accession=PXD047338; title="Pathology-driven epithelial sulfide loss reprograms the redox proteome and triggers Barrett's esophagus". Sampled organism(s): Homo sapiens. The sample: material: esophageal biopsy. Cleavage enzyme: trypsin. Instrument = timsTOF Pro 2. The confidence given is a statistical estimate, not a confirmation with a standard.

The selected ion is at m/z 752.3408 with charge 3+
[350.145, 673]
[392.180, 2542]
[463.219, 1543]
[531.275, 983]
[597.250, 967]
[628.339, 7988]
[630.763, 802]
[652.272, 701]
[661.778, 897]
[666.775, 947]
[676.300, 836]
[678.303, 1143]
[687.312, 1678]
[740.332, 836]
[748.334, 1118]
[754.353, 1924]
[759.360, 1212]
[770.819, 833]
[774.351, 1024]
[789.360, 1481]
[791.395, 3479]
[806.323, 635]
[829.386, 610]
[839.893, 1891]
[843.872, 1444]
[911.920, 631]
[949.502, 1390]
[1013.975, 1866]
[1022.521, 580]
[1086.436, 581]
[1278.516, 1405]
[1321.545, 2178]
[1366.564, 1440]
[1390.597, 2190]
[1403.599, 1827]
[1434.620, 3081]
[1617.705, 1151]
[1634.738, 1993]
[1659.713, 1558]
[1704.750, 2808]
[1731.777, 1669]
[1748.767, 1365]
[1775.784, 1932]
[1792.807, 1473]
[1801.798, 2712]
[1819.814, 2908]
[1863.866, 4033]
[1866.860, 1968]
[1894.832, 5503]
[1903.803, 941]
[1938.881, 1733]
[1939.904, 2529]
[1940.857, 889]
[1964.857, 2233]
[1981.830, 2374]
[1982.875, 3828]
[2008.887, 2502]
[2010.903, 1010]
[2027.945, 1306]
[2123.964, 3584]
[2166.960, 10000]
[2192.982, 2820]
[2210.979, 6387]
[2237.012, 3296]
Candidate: unidentified
Observed mass: 2254.001 Da